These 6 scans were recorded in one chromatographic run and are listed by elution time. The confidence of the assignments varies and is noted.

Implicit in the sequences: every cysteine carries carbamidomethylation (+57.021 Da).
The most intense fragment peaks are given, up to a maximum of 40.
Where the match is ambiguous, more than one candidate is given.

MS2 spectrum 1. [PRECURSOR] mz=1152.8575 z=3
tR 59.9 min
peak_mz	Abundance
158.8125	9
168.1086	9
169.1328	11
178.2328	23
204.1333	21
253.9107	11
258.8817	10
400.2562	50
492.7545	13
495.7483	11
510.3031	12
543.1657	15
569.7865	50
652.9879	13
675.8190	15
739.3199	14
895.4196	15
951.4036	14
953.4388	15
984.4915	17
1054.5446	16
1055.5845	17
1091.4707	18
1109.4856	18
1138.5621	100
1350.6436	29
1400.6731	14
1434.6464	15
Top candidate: DGSGENLAAS[Phospho]QERLPSDGELPDPGPCAQQPVGK
Conf.: very low
Other possibilities: DGSGENLAASQERLPS[Phospho]DGELPDPGPCAQQPVGK [very low]; DGS[Phospho]GENLAASQERLPSDGELPDPGPCAQQPVGK [very low]
Too few site-determining ions to place the modification firmly.
Matched peaks for the first candidate:
204.1333: y(2)
400.2562: y(4)
984.4915: y(9)
492.7545: y(9)²⁺
1138.5621: y(11)
569.7865: y(11)²⁺
1350.6436: y(13)
675.8190: y(13)²⁺
543.1657: b(6)-NH3

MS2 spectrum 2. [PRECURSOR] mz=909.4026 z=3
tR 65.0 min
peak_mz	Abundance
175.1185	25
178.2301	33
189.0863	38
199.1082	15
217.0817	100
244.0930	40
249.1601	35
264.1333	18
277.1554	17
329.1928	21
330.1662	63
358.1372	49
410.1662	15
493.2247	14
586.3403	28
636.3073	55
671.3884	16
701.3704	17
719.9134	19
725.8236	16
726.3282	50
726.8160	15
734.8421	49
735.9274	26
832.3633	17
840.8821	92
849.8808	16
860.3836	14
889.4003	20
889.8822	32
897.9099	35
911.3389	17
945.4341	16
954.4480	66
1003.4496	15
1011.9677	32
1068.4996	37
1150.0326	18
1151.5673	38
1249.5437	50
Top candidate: SELYLDLNPDQS[Phospho]PTEQDDRTPGR
Conf.: very high
Chemical formula: C110H173N32O47P | Mass error: -0.3 ppm
Matched peaks:
175.1185: y(1)
329.1928: y(3)
586.3403: y(5)
701.3704: y(6)
636.3073: y(11)²⁺
889.8822: y(15)²⁺
1003.4496: y(17)²⁺
217.0817: b(2)
330.1662: b(3)
493.2247: b(4)
734.8421: y(13)-H3PO4²⁺
840.8821: y(15)-H3PO4²⁺
897.9099: y(16)-H3PO4²⁺
954.4480: y(17)-H3PO4²⁺
1011.9677: y(18)-H3PO4²⁺
1068.4996: y(19)-H3PO4²⁺
1150.0326: y(20)-H3PO4²⁺
189.0863: a(2)
199.1082: int. PT
244.0930: int. DQ
249.1601: int. LY-CO
277.1554: int. LY

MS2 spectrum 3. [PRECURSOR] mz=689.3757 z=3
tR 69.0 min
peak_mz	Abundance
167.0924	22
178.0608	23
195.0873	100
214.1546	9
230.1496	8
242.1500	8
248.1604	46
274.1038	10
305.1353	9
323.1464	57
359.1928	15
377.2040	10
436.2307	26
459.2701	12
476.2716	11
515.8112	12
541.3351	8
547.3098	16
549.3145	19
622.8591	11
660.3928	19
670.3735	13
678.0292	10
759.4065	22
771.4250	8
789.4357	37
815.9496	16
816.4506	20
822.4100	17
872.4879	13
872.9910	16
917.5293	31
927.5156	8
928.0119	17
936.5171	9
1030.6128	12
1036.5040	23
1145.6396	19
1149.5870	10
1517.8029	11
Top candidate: GHQLLSADVDIKELAVETK
Conf.: very high
Chemical formula: C90H152N24O31 | Mass error: -0.1 ppm
Matched peaks:
248.1604: y(2)
377.2040: y(3)
476.2716: y(4)
547.3098: y(5)
660.3928: y(6)
789.4357: y(7)
917.5293: y(8)
459.2701: y(8)²⁺
1030.6128: y(9)
515.8112: y(9)²⁺
1145.6396: y(10)
622.8591: y(11)²⁺
1517.8029: y(14)
759.4065: y(14)²⁺
815.9496: y(15)²⁺
872.4879: y(16)²⁺
936.5171: y(17)²⁺
670.3735: y(18)³⁺
195.0873: b(2)
323.1464: b(3)
436.2307: b(4)
549.3145: b(5)
822.4100: b(8)
1036.5040: b(10)
1149.5870: b(11)
230.1496: y(2)-H2O
359.1928: y(3)-H2O
771.4250: y(7)-H2O
927.5156: y(17)-H2O²⁺
928.0119: y(17)-NH3²⁺
305.1353: b(3)-H2O
167.0924: a(2)
214.1546: int. QL-CO
242.1500: int. QL
274.1038: int. SAD
816.4506: y(15)²⁺ M+1
872.9910: y(16)²⁺ M+1

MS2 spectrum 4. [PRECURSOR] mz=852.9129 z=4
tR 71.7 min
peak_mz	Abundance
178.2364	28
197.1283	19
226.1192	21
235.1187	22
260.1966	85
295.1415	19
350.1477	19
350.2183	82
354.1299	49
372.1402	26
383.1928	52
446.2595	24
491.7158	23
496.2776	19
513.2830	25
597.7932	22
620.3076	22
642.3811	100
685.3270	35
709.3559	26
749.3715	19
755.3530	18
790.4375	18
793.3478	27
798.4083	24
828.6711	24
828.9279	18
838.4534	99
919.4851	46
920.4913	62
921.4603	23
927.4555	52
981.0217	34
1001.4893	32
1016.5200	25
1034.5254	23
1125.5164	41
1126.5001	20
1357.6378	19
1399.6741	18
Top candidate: VLHYGDLEES[Phospho]PQGEVPHDSLQDKLPVADIK
Conf.: high
Chemical formula: C147H231N38O53P | Mass error: -1.8 ppm
Matched peaks:
260.1966: y(2)
446.2595: y(4)
642.3811: y(6)
838.4534: y(15)²⁺
981.0217: y(18)²⁺
350.2183: b(3)
513.2830: b(4)
685.3270: b(6)
798.4083: b(7)
927.4555: b(8)
1125.5164: b(10)-H3PO4
197.1283: int. VP
226.1192: int. PQ
235.1187: int. PH
350.1477: int. PHD
383.1928: int. GEVP
496.2776: int. PVADI

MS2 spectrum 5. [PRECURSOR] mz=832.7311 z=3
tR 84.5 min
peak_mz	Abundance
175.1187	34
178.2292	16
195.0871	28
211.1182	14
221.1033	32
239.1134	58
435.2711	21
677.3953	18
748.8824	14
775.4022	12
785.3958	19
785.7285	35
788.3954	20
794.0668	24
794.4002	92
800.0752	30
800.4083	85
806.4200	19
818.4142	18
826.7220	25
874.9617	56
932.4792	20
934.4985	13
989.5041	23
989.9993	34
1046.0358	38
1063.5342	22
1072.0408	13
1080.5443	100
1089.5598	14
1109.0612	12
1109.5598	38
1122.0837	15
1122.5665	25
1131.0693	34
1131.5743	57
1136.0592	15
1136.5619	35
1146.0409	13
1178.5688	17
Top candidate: HTS[Phospho]LNDLSLTRDEQEIEFLR
Conf.: very high
Chemical formula: C103H167N30O40P | Mass error: +0.8 ppm
Matched peaks:
175.1187: y(1)
435.2711: y(3)
677.3953: y(5)
934.4985: y(7)
1063.5342: y(8)
1178.5688: y(9)
818.4142: y(13)²⁺
874.9617: y(14)²⁺
932.4792: y(15)²⁺
989.5041: y(16)²⁺
1046.0358: y(17)²⁺
239.1134: b(2)
1080.5443: y(18)-H3PO4²⁺
1131.0693: y(19)-H3PO4²⁺
221.1033: b(2)-H2O
211.1182: a(2)
800.0752: p-H3PO4³⁺
826.7220: p-H2O³⁺
989.9993: y(16)²⁺ M+1
1131.5743: y(19)-H3PO4²⁺ M+1

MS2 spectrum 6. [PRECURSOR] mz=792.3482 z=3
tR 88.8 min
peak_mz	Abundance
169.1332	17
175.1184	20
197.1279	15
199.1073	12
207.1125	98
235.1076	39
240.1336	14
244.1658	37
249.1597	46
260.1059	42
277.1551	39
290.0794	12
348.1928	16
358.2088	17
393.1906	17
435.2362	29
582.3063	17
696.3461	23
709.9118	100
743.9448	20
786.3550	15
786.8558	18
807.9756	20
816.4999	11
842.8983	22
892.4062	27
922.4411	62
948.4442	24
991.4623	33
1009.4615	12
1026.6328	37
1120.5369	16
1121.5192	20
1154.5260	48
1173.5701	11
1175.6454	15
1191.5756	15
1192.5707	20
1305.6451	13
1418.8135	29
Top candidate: SFMQVLCEKYS[Phospho]PENFPYR
Conf.: very high
Chemical formula: C104H152N25O33PS2 | Mass error: +2.7 ppm
Matched peaks:
175.1184: y(1)
435.2362: y(3)
582.3063: y(4)
696.3461: y(5)
922.4411: y(7)
235.1076: b(2)
991.4623: y(8)-H3PO4
1154.5260: y(9)-H3PO4
842.8983: y(13)-H3PO4²⁺
207.1125: a(2)

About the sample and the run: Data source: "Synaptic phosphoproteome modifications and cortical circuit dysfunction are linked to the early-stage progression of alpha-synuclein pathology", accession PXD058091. The sample is from Mus musculus. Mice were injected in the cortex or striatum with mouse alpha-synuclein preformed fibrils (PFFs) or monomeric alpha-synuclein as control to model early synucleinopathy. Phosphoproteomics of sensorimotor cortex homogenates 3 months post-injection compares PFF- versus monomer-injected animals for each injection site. Conditions of this sample: strain: C57; material: sensorimotor cortex homogenate; treatment: alpha-synuclein preformed fibrils; time: 3 months post-injection; extract: phosphopeptide enrichment (PolyMAC). Enzyme used for proteolysis: trypsin. Measured on Orbitrap Fusion Lumos (HCD).